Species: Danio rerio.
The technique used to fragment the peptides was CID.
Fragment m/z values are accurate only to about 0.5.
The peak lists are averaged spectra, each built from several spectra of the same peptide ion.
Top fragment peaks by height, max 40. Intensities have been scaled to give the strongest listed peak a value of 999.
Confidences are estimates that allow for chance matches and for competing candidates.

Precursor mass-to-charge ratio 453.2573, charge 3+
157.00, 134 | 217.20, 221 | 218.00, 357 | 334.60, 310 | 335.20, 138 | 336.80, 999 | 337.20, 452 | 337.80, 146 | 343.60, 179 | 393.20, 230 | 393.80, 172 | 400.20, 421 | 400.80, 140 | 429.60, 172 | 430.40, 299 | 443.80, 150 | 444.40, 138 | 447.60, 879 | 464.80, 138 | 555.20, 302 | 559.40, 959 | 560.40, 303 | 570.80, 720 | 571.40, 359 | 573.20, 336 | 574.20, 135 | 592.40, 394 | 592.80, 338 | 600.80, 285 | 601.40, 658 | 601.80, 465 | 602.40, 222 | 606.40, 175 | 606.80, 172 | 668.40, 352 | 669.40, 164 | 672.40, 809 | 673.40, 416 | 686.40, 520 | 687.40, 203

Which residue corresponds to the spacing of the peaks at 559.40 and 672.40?
That is a gap of 113.00, so it matches leucine or isoleucine (L/I) (residue mass 113.08).

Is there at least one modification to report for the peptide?
No, there is none to report.

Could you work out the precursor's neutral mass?
The calculation (m/z − 1.00728) × 3 returns 1356.750 Da.

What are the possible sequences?
1. GVDEATIIEVLAK (prob. 99%)

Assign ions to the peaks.
157.00: b2; 218.00: y2; 336.80: y6²⁺; 343.60: b7²⁺; 393.20: y7²⁺; 400.20: b8²⁺; 430.40: y4; 443.80: y8²⁺; 447.60: p-H2O³⁺; 464.80: b9²⁺; 559.40: y5; 560.40: y5 isotope; 570.80: b11²⁺; 573.20: b6; 574.20: b6 isotope; 601.40: y11²⁺; 606.40: b12²⁺; 672.40: y6; 673.40: y6 isotope; 686.40: b7; 687.40: b7 isotope